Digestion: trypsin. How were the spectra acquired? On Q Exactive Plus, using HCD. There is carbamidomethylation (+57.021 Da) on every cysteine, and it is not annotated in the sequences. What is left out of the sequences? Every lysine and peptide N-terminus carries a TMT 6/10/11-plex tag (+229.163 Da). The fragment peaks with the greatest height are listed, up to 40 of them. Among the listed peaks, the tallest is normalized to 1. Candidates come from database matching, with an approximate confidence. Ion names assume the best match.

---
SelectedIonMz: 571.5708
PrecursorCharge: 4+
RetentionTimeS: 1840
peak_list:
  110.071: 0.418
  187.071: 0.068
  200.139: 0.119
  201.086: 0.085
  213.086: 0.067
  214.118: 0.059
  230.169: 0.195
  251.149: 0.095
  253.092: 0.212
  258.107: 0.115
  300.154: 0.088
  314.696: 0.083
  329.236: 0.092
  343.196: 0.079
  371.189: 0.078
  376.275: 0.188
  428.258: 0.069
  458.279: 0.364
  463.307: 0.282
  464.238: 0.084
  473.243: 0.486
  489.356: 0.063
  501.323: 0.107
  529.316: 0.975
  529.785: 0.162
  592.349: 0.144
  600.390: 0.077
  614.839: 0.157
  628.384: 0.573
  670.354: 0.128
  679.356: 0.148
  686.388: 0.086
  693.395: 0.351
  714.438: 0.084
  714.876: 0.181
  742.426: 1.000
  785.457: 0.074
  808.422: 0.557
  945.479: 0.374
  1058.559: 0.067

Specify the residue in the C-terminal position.
K, that is, lysine.

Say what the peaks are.
376.275 y1 +K, 463.307 y2 +S, 592.349 y3 +E, 693.395 y4 +T, 808.422 y5 +D, 945.479 y6 +H, 473.243 y6 2+, 1058.559 y7 +I, 529.785 y7 2+, 614.839 y9 2+ +GI, 679.356 y10 2+ +E, 714.876 y11 2+ +A, 329.236 b1 +V, 458.279 b2 +E, 529.316 b3 +A, 628.384 b4 +V, 742.426 b5 +N, 464.238 y6-H2O 2+, 670.354 y10-H2O 2+, 501.323 a3, 600.390 a4, 187.071 EG internal, 201.086 EA internal, 214.118 VN internal, 251.149 IH internal, 253.092 HD internal, 258.107 AEG internal, 300.154 EAV internal, 371.189 LAEG internal, 110.071 imm H, 230.169 tag ion

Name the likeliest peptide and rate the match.
VEAVNLAEGIIHDTESK, probability 99%